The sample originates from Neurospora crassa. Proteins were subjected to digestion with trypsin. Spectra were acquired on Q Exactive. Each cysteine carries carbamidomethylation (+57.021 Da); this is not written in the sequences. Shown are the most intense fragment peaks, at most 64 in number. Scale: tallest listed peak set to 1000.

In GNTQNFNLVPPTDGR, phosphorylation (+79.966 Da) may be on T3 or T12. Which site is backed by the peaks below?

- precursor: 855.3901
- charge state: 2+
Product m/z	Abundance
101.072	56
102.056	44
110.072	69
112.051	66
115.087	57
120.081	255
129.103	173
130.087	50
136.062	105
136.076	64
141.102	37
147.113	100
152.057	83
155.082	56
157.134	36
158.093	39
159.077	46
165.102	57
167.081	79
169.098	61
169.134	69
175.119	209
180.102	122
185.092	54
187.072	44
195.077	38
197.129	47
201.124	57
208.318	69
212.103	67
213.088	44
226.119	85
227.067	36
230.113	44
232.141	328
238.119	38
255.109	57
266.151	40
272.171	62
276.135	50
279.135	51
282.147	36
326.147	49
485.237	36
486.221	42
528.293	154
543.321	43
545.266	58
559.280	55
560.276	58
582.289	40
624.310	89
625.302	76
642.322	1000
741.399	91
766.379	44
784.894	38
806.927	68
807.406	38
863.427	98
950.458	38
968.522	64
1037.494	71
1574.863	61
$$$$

Fits T3, not T12: y6 at 642.322, y7 at 741.399 and y9 at 968.522. It is on T3, making the peptide GNT(ph)QNFNLVPPTDGR.

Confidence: strong
Peaks accounted for: 175.12: y1, 232.14: y2, 545.27: y5, 642.32: y6, 741.40: y7, 968.52: y9, 158.09: y1-NH3, 624.31: y6-H2O, 625.30: y6-NH3, 255.11: b3-H3PO4, 169.13: int(VP-CO), 197.13: int(VP), 101.07: Q immonium, 120.08: F immonium